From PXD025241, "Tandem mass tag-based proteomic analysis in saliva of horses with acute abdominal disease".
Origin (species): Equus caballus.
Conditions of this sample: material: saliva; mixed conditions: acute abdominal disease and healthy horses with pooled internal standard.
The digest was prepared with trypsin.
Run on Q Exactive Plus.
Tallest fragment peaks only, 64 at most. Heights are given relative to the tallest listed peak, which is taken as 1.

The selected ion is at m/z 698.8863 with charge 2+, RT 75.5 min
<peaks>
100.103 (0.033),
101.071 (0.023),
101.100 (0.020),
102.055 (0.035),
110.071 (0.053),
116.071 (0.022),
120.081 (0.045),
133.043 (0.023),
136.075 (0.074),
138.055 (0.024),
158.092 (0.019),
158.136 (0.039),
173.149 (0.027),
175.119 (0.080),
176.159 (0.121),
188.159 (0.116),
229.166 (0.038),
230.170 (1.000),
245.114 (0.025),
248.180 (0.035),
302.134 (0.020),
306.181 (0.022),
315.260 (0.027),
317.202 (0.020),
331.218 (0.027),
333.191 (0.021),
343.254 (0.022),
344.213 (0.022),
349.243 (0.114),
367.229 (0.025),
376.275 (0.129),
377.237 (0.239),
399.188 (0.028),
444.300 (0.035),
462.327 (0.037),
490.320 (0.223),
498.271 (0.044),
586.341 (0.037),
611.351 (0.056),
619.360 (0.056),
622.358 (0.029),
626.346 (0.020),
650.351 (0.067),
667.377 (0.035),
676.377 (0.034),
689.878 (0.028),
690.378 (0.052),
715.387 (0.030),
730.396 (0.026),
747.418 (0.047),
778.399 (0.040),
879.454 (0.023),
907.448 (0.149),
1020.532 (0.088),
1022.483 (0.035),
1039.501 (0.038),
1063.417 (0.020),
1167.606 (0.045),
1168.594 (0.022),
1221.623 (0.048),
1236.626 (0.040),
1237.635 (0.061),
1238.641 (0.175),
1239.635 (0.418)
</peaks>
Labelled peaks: 101.07 Imm-Q, 102.06 Imm-E, 120.08 Imm-F, 133.04 Imm-C(cam), 230.17 cleaved tag, 349.24 a1, 376.28 y1, 377.24 b1, 462.33 a2, 490.32 b2, 619.36 y3, 622.36 a3, 650.35 b3, 689.88 parent-H2O²⁺, 690.38 parent-NH3²⁺, 730.40 y4-NH3, 747.42 y4, 778.40 b4, 879.45 a5, 907.45 b5, 1020.53 y6
Plausible peptides:
1) [TMT6plex]-FLC[Carbamidomethyl]QENK[TMT6plex], 0.98
Mods: a TMT 6/10/11-plex tag on the N-terminus, carbamidomethylation on C3 and a TMT 6/10/11-plex tag on K7 | Elemental formula: C56[13C]8H103N13[15N]2O17S | Mass error: -0.4 ppm | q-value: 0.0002 | Measured neutral mass: 1395.758 Da | Stretches of unproven order: none